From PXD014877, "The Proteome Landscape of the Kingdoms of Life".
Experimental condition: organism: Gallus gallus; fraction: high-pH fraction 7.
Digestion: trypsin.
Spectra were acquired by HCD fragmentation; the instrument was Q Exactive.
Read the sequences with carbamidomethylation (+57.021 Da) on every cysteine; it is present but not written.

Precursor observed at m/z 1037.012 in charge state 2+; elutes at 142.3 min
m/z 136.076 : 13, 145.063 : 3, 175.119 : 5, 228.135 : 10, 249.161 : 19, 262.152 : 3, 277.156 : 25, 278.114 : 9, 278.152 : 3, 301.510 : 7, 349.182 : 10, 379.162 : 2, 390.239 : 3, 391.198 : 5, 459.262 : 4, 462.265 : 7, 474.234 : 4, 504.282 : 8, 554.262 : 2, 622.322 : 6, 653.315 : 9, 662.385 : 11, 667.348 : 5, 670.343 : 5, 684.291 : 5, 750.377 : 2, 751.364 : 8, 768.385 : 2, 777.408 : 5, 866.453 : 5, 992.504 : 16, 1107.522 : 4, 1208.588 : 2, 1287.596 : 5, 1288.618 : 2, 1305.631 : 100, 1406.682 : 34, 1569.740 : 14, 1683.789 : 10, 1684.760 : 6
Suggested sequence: YLLNYTPTDSQDSLLSSR, 0.99
Formula: C90H141N23O33; Calculated mass: 2072.0062 Da; Share of listed intensity explained: 88%; Bond coverage: 14 of 17; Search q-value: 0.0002; Protein: Nucleoporin 205 (NUP205, E1BV83); Protein positions: 1913-1930; Species: Gallus gallus; Precursor neutral mass: 2072.009 Da; Peptide ends: one end was not made by the enzyme
Matched peaks:
m/z 136.076 : 13 immonium Y, 145.063 : 3 unknown, 175.119 : 5 y1, 228.135 : 10 LN internal, 249.161 : 19 a2, 262.152 : 3 y2, 277.156 : 25 b2, 278.114 : 9 NY internal, 278.152 : 3 unknown, 301.510 : 7 unknown, 349.182 : 10 y3, 379.162 : 2 NYT internal, 390.239 : 3 b3, 391.198 : 5 LNY internal, 459.262 : 4 unknown, 462.265 : 7 y4, 474.234 : 4 unknown, 504.282 : 8 b4, 554.262 : 2 y10++, 622.322 : 6 unknown, 653.315 : 9 y12++, 662.385 : 11 y6, 667.348 : 5 b5, 670.343 : 5 unknown, 684.291 : 5 unknown, 750.377 : 2 b6-H2O, 751.364 : 8 b6-NH3, 768.385 : 2 b6, 777.408 : 5 y7, 866.453 : 5 unknown, 992.504 : 16 y9, 1107.522 : 4 y10, 1208.588 : 2 y11, 1287.596 : 5 y12-H2O, 1288.618 : 2 y12-NH3, 1305.631 : 100 y12, 1406.682 : 34 y13, 1569.740 : 14 y14, 1683.789 : 10 y15, 1684.760 : 6 unknown